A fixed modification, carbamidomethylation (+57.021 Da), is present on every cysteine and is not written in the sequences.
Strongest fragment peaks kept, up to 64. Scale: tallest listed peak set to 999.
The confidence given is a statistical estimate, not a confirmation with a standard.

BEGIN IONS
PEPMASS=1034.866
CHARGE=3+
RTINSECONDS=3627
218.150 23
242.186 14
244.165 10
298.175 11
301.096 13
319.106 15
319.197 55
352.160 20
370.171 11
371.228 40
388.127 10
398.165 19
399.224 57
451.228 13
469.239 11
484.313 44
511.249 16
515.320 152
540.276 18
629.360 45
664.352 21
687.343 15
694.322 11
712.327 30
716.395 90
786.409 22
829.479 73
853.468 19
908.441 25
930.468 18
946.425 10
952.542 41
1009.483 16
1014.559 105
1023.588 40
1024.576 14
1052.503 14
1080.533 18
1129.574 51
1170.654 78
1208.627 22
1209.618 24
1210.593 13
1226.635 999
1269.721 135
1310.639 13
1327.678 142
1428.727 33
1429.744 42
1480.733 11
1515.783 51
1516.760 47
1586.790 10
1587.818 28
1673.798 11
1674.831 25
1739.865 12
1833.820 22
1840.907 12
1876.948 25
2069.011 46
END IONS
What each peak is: y2 +AK (218.150), y3 +T (319.197), y5 +PV (515.320), y6 +N (629.360), y7 +S (716.395), y8 +L (829.479), y10 +GQ (1014.559), y11 +D (1129.574), y12 +P (1226.635), y13 +T (1327.678), y13++ (664.352), y14 +T (1428.727), y15 +S (1515.783), y16 +A (1586.790), b2 +IK (242.186), b3 +E (371.228), b4 +L (484.313), b8 (853.468), b9 +V (952.542), b10 +A (1023.588), b11 +F (1170.654), b12 +V (1269.721), b13 +C (1429.744), b14 +S (1516.760), b15 +A (1587.818), b16 +S (1674.831), b18 +TT (1876.948), y12-H2O (1208.627), y12-NH3 (1209.618), y13-NH3 (1310.639), y18-H2O++ (908.441), b18-NH3++ (930.468), PVT internal (298.175), CSA-H2O internal (301.096), CSA internal (319.106), PNGT internal (370.171), PDGQ internal (398.165), PNGTV internal (469.239), PDGQL internal (511.249), PNGTVA internal (540.276)
Peptide call: IKELPNGTVAFVCSASTTPDGQLSNPVTAK 99%
Monoisotopic mass: 3101.5703 Da
Cleavages seen: 22 of 29
From protein: Dipeptidyl-peptidase V (SMACR_04565, A0A8S9A5Q7)
Residues: 157-186
Order not shown by the fragments: I1-K2, P5-T8, G21-Q22, P26-V27, A29-K30

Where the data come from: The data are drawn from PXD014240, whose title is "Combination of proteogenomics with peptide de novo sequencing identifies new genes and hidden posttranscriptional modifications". organism=Sordaria macrospora. Cleavage enzyme: trypsin.